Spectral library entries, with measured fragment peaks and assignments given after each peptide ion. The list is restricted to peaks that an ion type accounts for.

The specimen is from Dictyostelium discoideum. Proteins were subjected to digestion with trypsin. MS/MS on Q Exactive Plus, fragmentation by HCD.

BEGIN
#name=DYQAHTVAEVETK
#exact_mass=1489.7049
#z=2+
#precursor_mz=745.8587
(129.102,65) [y1-H2O]
(130.086,27) [y1-NH3]
(147.112,29) [y1]
(248.160,100) [y2]
(251.102,98) [a2]
(279.098,26) [b2]
(359.192,33) [y3-H2O]
(377.200,18) [y3]
(407.159,22) [b3]
(476.272,17) [y4]
(587.257,21) [a5]
(615.250,23) [b5]
(676.352,16) [y6]
(688.342,17) [y12++]
(716.302,20) [b6]
(736.854,23) [precursor-H2O++]
(876.465,35) [y8]
(1013.532,27) [y9]
(1015.446,28) [b9]
(1084.565,23) [y10]
END
Probability correct: 99%

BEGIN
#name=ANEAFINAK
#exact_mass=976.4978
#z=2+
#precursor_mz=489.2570
(129.103,100) [y1-H2O]
(130.087,38) [y1-NH3]
(147.113,51) [y1]
(158.092,22) [a2]
(169.061,36) [b2-NH3]
(186.087,65) [b2]
(200.139,12) [y2-H2O]
(201.123,12) [y2-NH3]
(228.135,23) [IN internal]
(244.095,14) [NE internal]
(298.103,30) [b3-NH3]
(315.130,29) [b3]
(315.168,21) [y3-NH3]
(332.194,33) [y3]
(369.141,19) [b4-NH3]
(445.278,37) [y4]
(592.347,85) [y5]
(663.381,47) [y6]
(792.429,51) [y7]
END
Probability correct: 99%

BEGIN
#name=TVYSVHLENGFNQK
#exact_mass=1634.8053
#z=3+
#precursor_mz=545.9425
(129.102,23) [y1-H2O]
(130.087,7) [y1-NH3]
(136.076,17) [Y immonium]
(147.113,8) [y1]
(173.129,100) [a2]
(201.123,31) [b2]
(223.156,3) [HL-CO internal]
(251.150,4) [HL internal]
(258.145,10) [y2-NH3]
(306.157,2) [SVH-H2O internal]
(324.168,3) [SVH internal]
(487.233,6) [YSVH internal]
(543.772,10) [y9++]
(593.314,5) [y5]
(636.828,4) [y11++]
(707.352,4) [y6]
(709.848,2) [y12-NH3++]
(718.352,79) [y12++]
(836.402,5) [y7]
(949.477,7) [y8]
END
Probability correct: 99%

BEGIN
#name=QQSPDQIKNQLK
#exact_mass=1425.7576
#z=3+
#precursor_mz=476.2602
(129.103,81) [y1-H2O]
(130.087,42) [y1-NH3]
(147.113,53) [y1]
(185.093,8) [SP internal]
(240.098,32) [b2-NH3]
(260.197,26) [y2]
(326.146,9) [b3-H2O]
(327.129,9) [b3-NH3]
(341.147,9) [PDQ internal]
(470.258,100) [precursor-H2O+++]
(502.300,15) [y4]
(538.226,9) [b5-H2O]
(542.314,68) [y9++]
(585.828,60) [y10++]
(630.398,21) [y5]
(666.285,8) [b6-H2O]
END
Probability correct: 99%

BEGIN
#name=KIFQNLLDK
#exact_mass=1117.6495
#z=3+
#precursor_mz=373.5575
(129.103,83) [y1-H2O]
(130.087,44) [y1-NH3]
(147.113,67) [y1]
(242.185,14) [b2]
(262.140,98) [y2]
(375.224,100) [y3]
(389.258,18) [b3]
(488.306,15) [y4]
(517.311,12) [b4]
(585.321,16) [y5-NH3]
(614.331,37) [b5-NH3]
(631.359,34) [b5]
END
Probability correct: 99%